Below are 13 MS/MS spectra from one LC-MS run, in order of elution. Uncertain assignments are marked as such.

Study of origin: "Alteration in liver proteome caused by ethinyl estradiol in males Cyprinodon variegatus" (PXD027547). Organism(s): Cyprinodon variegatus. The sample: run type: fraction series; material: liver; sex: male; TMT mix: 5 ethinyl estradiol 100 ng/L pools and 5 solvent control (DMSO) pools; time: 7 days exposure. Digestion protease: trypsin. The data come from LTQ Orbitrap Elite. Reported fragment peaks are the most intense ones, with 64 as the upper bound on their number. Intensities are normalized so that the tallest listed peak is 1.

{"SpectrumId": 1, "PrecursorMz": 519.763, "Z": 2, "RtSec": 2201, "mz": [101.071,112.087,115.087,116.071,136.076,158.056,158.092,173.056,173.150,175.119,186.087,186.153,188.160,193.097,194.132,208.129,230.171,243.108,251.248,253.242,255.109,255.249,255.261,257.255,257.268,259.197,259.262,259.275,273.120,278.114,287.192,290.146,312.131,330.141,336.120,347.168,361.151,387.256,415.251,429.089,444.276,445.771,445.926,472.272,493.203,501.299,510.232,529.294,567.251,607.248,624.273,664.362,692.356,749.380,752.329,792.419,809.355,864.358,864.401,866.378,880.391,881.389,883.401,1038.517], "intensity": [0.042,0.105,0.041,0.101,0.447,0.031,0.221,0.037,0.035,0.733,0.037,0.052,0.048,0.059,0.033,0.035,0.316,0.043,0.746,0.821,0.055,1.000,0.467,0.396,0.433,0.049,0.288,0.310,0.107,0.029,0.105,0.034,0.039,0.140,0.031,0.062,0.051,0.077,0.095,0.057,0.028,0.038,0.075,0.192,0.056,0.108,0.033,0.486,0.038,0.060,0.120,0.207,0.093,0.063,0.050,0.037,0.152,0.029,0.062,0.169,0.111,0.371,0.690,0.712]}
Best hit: [TMT6plex]-GQGGYGDR
Reliability: confident, 99%
Theoretical neutral mass: 1037.5093 Da | Bonds covered: 7 of 7 | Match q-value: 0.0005 | Order not fixed by the main ion series: none
Peak identities: 101.071 is Q immonium | 112.087 is R-NH3 immonium | 136.076 is Y immonium | 158.092 is y1-NH3 | 175.119 is y1 | 230.171 is whole tag | 243.108 is internal QGG | 259.197 is a1 | 273.120 is y2-NH3 | 278.114 is internal GGY | 287.192 is b1 | 290.146 is y2 | 330.141 is y3-NH3 | 336.120 is internal YGD | 347.168 is y3 | 387.256 is a2 | 415.251 is b2 | 444.276 is a3 | 472.272 is b3 | 493.203 is y4-NH3 | 501.299 is a4 | 510.232 is y4 | 529.294 is b4 | 567.251 is y5 | 607.248 is y6-NH3 | 624.273 is y6 | 664.362 is a5 | 692.356 is b5 | 749.380 is b6 | 752.329 is y7 | 864.401 is b7 | 1038.517 is prec

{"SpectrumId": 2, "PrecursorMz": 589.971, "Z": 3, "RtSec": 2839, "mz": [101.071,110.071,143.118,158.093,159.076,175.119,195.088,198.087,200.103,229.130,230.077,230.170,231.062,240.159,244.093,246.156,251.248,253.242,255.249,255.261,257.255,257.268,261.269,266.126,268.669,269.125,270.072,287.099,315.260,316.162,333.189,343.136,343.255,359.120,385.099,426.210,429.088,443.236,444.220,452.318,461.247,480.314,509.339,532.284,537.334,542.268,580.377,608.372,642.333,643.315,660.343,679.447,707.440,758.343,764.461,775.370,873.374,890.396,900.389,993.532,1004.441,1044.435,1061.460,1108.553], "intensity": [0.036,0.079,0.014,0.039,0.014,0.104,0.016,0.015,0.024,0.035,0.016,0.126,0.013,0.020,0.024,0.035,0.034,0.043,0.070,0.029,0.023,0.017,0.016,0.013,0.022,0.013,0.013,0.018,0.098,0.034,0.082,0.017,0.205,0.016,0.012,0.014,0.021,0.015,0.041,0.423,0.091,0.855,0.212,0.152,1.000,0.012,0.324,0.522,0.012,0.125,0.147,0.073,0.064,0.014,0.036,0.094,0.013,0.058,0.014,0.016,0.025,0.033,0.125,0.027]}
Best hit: [TMT6plex]-LHGAVGNDDQAQSAR
Reliability: confident, 99%
Theoretical neutral mass: 1766.8863 Da | Bonds covered: 14 of 14 | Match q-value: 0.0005 | Order not fixed by the main ion series: none
Peak identities: 101.071 is Q immonium | 110.071 is H immonium | 158.093 is y1-NH3 | 159.076 is internal SA | 175.119 is y1 | 195.088 is internal HG | 200.103 is internal QA | 229.130 is y2-NH3 | 230.077 is internal ND | 230.170 is whole tag | 231.062 is internal DD | 244.093 is internal DQ | 246.156 is y2 | 266.126 is internal HGA | 287.099 is internal GND | 315.260 is a1 | 316.162 is y3-NH3 | 333.189 is y3 | 343.255 is b1 | 359.120 is internal DDQ | 443.236 is y4-H2O | 444.220 is y4-NH3 | 452.318 is a2 | 461.247 is y4 | 480.314 is b2 | 509.339 is a3 | 532.284 is y5 | 537.334 is b3 | 580.377 is a4 | 608.372 is b4 | 642.333 is y6-H2O | 643.315 is y6-NH3 | 660.343 is y6 | 679.447 is a5 | 707.440 is b5 | 758.343 is y7-NH3 | 764.461 is b6 | 775.370 is y7 | 873.374 is y8-NH3 | 890.396 is y8 | 993.532 is b8 | 1004.441 is y9 | 1044.435 is y10-NH3 | 1061.460 is y10 | 1108.553 is b9

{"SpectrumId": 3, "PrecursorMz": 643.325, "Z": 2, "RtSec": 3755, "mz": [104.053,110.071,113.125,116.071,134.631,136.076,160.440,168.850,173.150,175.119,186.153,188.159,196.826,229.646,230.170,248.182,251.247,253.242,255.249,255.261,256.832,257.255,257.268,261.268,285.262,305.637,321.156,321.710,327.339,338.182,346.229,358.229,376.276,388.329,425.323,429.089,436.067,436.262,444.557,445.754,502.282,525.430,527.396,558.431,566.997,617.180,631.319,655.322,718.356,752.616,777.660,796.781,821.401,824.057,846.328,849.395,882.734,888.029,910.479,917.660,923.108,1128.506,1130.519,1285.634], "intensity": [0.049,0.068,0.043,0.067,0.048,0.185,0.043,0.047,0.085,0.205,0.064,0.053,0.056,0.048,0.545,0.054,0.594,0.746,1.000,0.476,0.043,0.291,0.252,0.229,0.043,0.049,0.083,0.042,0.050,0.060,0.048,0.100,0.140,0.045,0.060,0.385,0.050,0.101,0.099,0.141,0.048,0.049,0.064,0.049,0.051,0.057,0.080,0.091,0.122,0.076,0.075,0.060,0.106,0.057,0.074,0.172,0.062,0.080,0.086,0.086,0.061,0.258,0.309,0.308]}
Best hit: [TMT6plex]-SGQESMVYR
Reliability: fairly confident, 85%
Theoretical neutral mass: 1284.6335 Da | Bonds covered: 6 of 8 | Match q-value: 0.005 | Order not fixed by the main ion series: S1-Q3
Peak identities: 104.053 is M immonium | 136.076 is Y immonium | 175.119 is y1 | 230.170 is whole tag | 321.156 is y2-NH3 | 338.182 is y2 | 346.229 is a2 | 502.282 is b3 | 631.319 is b4 | 655.322 is y5 | 718.356 is b5 | 821.401 is a6 | 849.395 is b6 | 1285.634 is prec

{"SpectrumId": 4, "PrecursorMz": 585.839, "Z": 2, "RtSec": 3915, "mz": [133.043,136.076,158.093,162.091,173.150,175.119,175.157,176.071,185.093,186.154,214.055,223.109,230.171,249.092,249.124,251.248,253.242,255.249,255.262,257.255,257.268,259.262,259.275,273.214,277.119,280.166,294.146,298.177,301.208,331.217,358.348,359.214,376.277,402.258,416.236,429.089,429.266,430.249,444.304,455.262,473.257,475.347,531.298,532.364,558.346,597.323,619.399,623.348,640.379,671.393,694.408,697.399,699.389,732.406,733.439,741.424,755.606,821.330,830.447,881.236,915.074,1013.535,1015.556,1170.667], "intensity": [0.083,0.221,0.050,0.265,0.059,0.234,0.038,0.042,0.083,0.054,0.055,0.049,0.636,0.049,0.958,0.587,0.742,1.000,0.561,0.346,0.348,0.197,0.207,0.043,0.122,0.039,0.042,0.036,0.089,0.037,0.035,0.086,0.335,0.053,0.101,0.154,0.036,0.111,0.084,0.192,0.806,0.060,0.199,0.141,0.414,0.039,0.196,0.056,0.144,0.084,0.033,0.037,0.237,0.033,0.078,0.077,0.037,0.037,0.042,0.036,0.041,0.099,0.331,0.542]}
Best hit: [TMT6plex]-AETPAPSIR
Reliability: leaning, 75%
Peak identities: 158.093 is y1-NH3 | 175.119 is y1 | 230.171 is whole tag | 273.214 is a1 | 301.208 is b1 | 402.258 is a2 | 430.249 is b2 | 455.262 is y4-NH3 | 531.298 is b3 | 623.348 is y6-NH3 | 640.379 is y6 | 671.393 is a5 | 699.389 is b5 | 741.424 is y7 | 1170.667 is prec

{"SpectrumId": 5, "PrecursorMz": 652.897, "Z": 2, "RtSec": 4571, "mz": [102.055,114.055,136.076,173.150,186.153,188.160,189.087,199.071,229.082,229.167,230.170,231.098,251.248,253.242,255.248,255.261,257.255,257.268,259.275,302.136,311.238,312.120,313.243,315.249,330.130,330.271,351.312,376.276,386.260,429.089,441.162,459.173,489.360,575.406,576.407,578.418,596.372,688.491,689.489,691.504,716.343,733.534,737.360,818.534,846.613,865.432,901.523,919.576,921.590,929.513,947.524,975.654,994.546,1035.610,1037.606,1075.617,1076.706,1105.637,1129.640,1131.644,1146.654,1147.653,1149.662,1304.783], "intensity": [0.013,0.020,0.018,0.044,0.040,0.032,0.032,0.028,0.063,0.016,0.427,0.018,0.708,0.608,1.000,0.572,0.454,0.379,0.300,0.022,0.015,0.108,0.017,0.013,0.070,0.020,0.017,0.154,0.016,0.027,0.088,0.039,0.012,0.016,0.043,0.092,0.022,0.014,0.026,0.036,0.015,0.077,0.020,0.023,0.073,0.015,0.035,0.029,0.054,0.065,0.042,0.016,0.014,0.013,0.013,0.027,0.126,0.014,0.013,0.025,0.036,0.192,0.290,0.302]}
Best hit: [Acetyl]-ADTEIK[TMT6plex]K[TMT6plex]
Reliability: fairly confident, 90%
Theoretical neutral mass: 1303.7753 Da | Bonds covered: 6 of 6 | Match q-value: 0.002 | Order not fixed by the main ion series: none
Peak identities: 102.055 is E immonium | 114.055 is b1 | 229.082 is b2 | 230.170 is whole tag | 302.136 is a3 | 312.120 is b3-H2O | 330.130 is b3 | 376.276 is y1 | 441.162 is b4-H2O | 459.173 is b4 | 596.372 is y6++ | 733.534 is y2 | 846.613 is y3 | 901.523 is a6 | 929.513 is b6 | 975.654 is y4 | 1076.706 is y5 | 1304.783 is prec

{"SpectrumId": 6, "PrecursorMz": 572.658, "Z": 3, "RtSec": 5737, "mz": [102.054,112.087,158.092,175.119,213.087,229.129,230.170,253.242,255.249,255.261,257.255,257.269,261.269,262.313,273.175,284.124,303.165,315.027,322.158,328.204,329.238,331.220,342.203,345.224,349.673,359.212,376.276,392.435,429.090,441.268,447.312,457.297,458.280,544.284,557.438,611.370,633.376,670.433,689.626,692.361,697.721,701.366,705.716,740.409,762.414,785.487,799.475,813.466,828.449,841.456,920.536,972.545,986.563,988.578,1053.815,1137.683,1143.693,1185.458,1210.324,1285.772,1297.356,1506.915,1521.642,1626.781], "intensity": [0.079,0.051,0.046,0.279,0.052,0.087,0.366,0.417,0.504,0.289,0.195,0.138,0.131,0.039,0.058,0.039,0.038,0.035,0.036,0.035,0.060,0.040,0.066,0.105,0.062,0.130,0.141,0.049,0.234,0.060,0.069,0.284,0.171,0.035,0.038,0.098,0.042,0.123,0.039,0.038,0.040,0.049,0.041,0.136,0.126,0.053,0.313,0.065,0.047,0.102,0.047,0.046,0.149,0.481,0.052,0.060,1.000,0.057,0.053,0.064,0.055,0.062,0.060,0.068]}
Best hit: [TMT6plex]-VQPGETIEDAAK[TMT6plex]
Reliability: fairly confident, 90%
Theoretical neutral mass: 1714.9507 Da | Bonds covered: 9 of 11 | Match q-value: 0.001 | Order not fixed by the main ion series: P3-G4, D9-A10
Peak identities: 102.054 is E immonium | 230.170 is whole tag | 329.238 is b1 | 376.276 is y1 | 447.312 is y2 | 457.297 is b2 | 611.370 is b4 | 633.376 is y4 | 740.409 is b5 | 762.414 is y5 | 813.466 is a6 | 841.456 is b6

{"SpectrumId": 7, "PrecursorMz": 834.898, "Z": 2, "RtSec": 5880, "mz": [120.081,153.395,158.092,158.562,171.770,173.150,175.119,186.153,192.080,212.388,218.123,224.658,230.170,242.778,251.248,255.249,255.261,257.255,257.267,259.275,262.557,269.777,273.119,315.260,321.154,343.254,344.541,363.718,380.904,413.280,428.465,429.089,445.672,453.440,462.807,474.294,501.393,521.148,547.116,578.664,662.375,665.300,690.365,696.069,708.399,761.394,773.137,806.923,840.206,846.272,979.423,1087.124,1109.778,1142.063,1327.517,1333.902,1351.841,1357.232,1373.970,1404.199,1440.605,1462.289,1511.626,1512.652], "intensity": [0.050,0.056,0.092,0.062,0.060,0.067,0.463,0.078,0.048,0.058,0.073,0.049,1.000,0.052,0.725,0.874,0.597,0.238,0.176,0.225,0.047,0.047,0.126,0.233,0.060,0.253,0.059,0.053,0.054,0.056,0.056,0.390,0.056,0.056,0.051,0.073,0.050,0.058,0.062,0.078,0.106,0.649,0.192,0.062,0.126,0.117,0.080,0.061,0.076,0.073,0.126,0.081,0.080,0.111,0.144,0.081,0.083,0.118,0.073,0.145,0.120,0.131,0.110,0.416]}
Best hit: [TMT6plex]-LMSEAQDGNGFDR
Reliability: fairly confident, 90%
Theoretical neutral mass: 1667.7776 Da | Bonds covered: 5 of 12 | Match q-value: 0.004 | Order not fixed by the main ion series: S3-E4, A5-D7, G8-D12
Peak identities: 120.081 is F immonium | 158.092 is y1-NH3 | 175.119 is y1 | 230.170 is whole tag | 273.119 is y2-NH3 | 315.260 is a1 | 343.254 is b1 | 474.294 is b2 | 662.375 is a4 | 665.300 is y6 | 690.365 is b4 | 979.423 is y9

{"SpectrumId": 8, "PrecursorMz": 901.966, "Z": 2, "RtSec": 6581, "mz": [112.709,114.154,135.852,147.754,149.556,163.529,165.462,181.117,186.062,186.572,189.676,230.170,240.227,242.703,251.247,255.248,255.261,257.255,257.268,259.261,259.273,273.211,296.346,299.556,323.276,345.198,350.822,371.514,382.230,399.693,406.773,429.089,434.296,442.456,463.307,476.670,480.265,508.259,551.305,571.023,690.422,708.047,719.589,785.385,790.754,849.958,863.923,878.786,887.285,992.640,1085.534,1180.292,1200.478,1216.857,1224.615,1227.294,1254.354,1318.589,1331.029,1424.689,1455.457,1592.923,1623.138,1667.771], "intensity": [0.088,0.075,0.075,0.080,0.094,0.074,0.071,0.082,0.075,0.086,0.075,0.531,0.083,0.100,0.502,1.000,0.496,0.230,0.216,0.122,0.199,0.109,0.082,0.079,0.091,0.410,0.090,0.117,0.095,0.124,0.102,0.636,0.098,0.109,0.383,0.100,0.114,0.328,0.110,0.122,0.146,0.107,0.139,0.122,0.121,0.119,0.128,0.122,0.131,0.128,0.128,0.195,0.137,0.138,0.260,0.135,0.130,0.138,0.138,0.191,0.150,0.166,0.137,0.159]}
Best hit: [TMT6plex]-DYAPADSLYDSK[TMT6plex]
Reliability: doubtful, 35%
Peak identities: 230.170 is whole tag | 345.198 is b1 | 463.307 is y2 | 480.265 is a2 | 508.259 is b2 | 551.305 is a3 | 1224.615 is y9

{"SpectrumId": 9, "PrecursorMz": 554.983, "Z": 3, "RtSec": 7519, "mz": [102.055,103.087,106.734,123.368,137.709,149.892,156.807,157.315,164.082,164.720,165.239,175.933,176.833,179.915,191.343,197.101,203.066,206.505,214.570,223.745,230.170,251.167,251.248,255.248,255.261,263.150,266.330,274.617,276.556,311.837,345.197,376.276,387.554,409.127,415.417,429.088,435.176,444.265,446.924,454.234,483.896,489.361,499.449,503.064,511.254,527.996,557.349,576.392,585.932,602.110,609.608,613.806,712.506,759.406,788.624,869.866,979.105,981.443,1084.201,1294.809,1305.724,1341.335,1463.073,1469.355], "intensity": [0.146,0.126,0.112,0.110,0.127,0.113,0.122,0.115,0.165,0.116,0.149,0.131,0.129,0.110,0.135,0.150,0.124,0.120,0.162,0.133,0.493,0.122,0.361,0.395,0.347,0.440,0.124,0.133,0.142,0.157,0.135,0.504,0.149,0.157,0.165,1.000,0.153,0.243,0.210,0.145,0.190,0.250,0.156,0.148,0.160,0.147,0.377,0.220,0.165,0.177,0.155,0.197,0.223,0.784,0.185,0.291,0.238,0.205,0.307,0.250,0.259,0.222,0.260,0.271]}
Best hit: [TMT6plex]-DVLSDAEQSLK[TMT6plex]
Reliability: confident, 99%
Theoretical neutral mass: 1661.9242 Da | Bonds covered: 7 of 10 | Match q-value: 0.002 | Order not fixed by the main ion series: S4-D5, A6-Q8
Peak identities: 102.055 is E immonium | 230.170 is whole tag | 345.197 is b1 | 376.276 is y1 | 444.265 is b2 | 489.361 is y2 | 557.349 is b3 | 576.392 is y3 | 759.406 is b5

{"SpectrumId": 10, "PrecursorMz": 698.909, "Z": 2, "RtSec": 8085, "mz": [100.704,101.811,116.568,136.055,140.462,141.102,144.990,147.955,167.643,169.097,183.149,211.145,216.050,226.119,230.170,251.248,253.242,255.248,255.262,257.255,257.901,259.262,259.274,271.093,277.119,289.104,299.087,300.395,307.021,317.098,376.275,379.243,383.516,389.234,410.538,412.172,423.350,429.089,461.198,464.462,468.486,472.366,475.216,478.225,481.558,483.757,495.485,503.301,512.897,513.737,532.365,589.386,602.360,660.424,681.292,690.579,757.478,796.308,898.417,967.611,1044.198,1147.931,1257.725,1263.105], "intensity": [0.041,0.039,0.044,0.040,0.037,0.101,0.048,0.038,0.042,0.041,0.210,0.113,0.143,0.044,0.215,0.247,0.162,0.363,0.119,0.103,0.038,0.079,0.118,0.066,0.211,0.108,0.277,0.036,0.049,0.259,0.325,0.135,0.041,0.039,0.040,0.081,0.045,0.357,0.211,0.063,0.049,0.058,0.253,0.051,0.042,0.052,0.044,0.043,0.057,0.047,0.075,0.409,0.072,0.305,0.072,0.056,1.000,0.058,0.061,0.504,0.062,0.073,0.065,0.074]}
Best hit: no reliable match

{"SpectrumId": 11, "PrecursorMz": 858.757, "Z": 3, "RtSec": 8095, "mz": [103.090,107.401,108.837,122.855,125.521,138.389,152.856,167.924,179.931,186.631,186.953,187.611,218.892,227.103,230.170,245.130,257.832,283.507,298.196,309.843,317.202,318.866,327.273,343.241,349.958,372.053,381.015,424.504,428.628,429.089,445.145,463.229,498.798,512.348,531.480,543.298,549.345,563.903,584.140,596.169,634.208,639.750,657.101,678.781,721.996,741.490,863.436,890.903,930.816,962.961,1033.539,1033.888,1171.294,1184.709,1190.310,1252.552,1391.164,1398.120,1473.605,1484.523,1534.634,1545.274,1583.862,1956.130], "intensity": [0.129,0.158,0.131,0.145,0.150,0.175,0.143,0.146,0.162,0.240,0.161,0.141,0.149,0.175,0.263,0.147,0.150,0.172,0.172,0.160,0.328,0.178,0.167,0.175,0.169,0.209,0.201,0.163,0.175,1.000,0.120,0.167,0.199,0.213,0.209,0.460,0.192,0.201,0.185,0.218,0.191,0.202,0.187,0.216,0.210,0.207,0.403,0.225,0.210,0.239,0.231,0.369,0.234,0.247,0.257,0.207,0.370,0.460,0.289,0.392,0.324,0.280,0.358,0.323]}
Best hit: [TMT6plex]-SPEPESSPTDDGLGLSMSLAQAR
Reliability: tentative, 60%
Peak identities: 187.611 is y3++ | 230.170 is whole tag | 317.202 is b1 | 543.298 is b3 | 863.436 is y8 | 1033.539 is y10

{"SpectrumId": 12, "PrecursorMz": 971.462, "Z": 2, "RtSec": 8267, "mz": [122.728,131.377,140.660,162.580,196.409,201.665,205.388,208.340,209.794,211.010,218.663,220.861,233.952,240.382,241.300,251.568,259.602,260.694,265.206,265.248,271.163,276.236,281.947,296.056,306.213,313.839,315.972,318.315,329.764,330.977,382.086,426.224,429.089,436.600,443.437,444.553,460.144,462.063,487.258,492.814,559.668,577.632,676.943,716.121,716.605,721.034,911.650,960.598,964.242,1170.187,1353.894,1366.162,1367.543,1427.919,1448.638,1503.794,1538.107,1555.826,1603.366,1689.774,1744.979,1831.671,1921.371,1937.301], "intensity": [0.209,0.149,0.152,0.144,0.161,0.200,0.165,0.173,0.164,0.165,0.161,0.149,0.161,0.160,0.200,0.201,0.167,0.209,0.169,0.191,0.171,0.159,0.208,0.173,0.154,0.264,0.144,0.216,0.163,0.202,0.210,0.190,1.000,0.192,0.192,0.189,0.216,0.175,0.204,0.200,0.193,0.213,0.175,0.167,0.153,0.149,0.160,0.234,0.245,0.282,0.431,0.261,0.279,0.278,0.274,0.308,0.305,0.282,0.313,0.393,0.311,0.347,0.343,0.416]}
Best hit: no peptide assigned

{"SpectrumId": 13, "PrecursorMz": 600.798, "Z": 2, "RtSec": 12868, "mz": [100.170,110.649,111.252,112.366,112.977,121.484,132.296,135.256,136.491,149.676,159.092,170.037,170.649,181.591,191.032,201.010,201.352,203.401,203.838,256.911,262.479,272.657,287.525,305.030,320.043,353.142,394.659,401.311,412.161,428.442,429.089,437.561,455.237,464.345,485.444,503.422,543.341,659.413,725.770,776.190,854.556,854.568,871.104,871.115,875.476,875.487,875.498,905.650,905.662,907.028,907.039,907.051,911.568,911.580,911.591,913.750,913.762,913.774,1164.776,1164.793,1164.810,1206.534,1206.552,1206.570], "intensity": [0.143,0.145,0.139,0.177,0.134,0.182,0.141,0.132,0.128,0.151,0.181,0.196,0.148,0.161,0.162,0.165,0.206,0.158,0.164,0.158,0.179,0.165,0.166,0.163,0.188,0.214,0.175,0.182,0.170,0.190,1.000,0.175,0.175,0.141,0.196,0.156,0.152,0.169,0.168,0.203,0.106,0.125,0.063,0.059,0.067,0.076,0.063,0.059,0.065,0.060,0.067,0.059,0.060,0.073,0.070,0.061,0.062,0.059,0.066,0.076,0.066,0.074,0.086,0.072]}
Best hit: unassigned